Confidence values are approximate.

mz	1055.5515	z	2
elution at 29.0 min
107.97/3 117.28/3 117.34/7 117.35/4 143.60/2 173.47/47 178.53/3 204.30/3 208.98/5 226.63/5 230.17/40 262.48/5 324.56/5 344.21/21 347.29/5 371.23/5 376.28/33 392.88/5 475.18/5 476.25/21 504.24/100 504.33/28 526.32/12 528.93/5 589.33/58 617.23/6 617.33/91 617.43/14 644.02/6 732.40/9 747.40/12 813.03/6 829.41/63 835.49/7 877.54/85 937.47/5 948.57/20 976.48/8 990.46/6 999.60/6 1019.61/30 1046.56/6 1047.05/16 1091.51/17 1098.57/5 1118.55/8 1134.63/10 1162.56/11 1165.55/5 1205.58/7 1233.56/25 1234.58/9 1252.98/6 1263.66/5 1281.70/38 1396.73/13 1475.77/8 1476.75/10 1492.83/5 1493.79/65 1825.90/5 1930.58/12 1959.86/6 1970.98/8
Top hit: [+229.1629]-NC[+57.0215]IPN[+0.9840]FDAAPYLQK[+229.1629] (0.90)
Modifications: a TMT 6/10/11-plex tag on the N-terminus, carbamidomethylation on C2, deamidation on N5 and a TMT 6/10/11-plex tag on K14; Molecular formula: C90[13C]8H150N20[15N]2O27S; Mass error: -4.1 ppm; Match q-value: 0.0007; Species: Chlamydomonas reinhardtii; Measured neutral mass: 2109.088 Da; Residues whose order the peaks leave open: P10-Y11
Interpreted peaks: whole tag at 230.17 | b1 at 344.21 | y1 at 376.28 | internal-PN[+0.9840]FD at 475.18 | a2 at 476.25 | b2 at 504.24 | y2 at 504.33 | a3 at 589.33 | b3 at 617.33 | y3 at 617.43 | y11++ at 747.40 | b5 at 829.41 | y5 at 877.54 | y6 at 948.57 | b6 at 976.48 | y7 at 1019.61 | p-H2O++ at 1046.56 | p-NH3++ at 1047.05 | b7 at 1091.51 | y8 at 1134.63 | b8 at 1162.56 | y9 at 1281.70 | y10 at 1396.73 | y11-H2O at 1475.77 | y11-NH3 at 1476.75 | y11 at 1493.79

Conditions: The sample was obtained from Chlamydomonas reinhardtii. Sample conditions: material: extracellular vesicles from culture medium. The protease used was trypsin. Spectra from Orbitrap Fusion, fragmentation method HCD.